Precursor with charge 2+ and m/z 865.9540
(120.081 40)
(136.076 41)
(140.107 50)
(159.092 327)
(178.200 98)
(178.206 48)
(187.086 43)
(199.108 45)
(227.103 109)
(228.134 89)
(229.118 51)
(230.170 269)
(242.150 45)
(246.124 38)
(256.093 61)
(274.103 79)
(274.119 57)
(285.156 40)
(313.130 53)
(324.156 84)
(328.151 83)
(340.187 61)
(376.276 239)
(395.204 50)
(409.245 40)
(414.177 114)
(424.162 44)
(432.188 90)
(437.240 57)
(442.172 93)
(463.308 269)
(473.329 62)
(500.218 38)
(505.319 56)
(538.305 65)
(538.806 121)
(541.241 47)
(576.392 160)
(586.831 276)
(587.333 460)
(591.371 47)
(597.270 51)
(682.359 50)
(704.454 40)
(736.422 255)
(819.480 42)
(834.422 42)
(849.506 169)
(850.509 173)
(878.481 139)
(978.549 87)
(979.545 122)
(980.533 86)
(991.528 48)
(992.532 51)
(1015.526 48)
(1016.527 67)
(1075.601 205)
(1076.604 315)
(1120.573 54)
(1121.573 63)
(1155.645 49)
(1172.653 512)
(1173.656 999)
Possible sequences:
- EGSWVPPELC(cam)LSK(tmt) (prob. 0.99)
Modifications: carbamidomethylation on C10 and a TMT 6/10/11-plex tag on K13
Precursor mass error: +1.3 ppm
Cleavages seen: 9 of 12
Protein: Ras GTPase-activating-like protein IQGAP2 (Iqgap2, Q3UQ44)
Position in protein: 619-631
Species: Mus musculus
Neutral mass: 1729.893 Da
Stretches of unproven order: E1-S3, W4-V5
What each peak is: 159.092 is imm W | 230.170 is intact tag | 256.093 is b3-18 | 274.103 is b3 | 324.156 is internal PPE | 340.187 is internal PEL | 376.276 is y1 | 437.240 is internal PPEL | 442.172 is b4-18 | 463.308 is y2 | 500.218 is internal PELC(cam) | 538.305 is y7^2 | 541.241 is b5-18 | 576.392 is y3 | 586.831 is y8^2 | 597.270 is internal PPELC(cam) | 736.422 is y4 | 849.506 is y5 | 850.509 is y5 M+1 | 978.549 is y6 | 1075.601 is y7 | 1172.653 is y8

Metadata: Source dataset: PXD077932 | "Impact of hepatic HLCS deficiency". The sample analysed here came from Mus musculus. Sample conditions: run type: fraction series; material: liver; genotype: Hlcs floxed; time: 24 h fasted; tmt mix: eGFP-injected control and iCre-injected Hlcs liver knockout; fraction: 1. enzyme=trypsin. MS instrument: Orbitrap Fusion Lumos | fragmentation: HCD.